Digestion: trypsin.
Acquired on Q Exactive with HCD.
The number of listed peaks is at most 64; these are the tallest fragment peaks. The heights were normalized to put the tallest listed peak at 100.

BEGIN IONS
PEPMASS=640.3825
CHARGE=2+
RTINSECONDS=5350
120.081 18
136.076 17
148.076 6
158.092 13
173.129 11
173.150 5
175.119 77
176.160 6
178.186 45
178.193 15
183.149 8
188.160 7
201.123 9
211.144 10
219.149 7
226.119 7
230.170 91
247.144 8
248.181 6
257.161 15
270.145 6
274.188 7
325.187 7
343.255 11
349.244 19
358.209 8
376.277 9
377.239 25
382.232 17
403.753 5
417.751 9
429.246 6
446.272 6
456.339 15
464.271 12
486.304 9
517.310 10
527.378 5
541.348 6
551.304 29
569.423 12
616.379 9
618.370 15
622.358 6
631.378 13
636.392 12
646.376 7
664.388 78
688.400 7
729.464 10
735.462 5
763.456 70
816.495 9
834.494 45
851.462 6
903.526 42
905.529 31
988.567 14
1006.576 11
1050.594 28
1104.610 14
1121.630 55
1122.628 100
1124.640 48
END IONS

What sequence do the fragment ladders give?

A neutral mass of 1278.750 Da follows from the precursor at m/z 640.3825 with charge 2+.

y-ion series, C-terminus onward, starting at 19.018 (water plus a proton):
y1 175.119: +156.101 = R
y2 274.188: +99.069 = V
y4 446.272: +172.084 = a gap that could be A + T
y5 517.310: +71.038 = A
y6 616.379: +99.069 = V
y7 729.464: +113.085 = L/I
y8 816.495: +87.031 = S
y9 903.526: +87.031 = S
Beyond the last y ion, up to the whole peptide (MH+): 376.23 = F with the terminal +229.16

b series, N-terminal end first, starting from the mass of a proton (1.007):
b1 377.239: +376.232 = F with the terminal +229.16
b2 464.271: +87.032 = S
b3 551.304: +87.033 = S
b4 664.388: +113.084 = L/I
b5 763.456: +99.068 = V
b6 834.494: +71.038 = A
b7 905.529: +71.035 = A
b8 1006.576: +101.047 = T
Interval from the last b ion to the full peptide (MH+ less H2O): 255.17 = a gap that could be R + V

Match = (tmt)-FSSLVAATVR, mass (calc.) = 1278.750 Da. Caveat: nothing in these steps tells L from I.

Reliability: almost certain, 99%
Annotated peaks:
mz,ion
230.170,cleaved tag
664.388,b4
175.119,y1
763.456,b5
834.494,b6
903.526,y9
905.529,b7
551.304,b3
377.239,b1
349.244,a1
120.081,Imm-F
257.161,y2-17
988.567,b8-18
631.378,precursor-18^2
158.092,y1-17
464.271,b2
636.392,a4
173.129,SL-28 internal
1006.576,b8
729.464,y7
517.310,y5
201.123,SL internal
816.495,y8
616.379,y6
358.209,y3-17
646.376,b4-18
274.188,y2
429.246,y4-17
446.272,y4
735.462,a5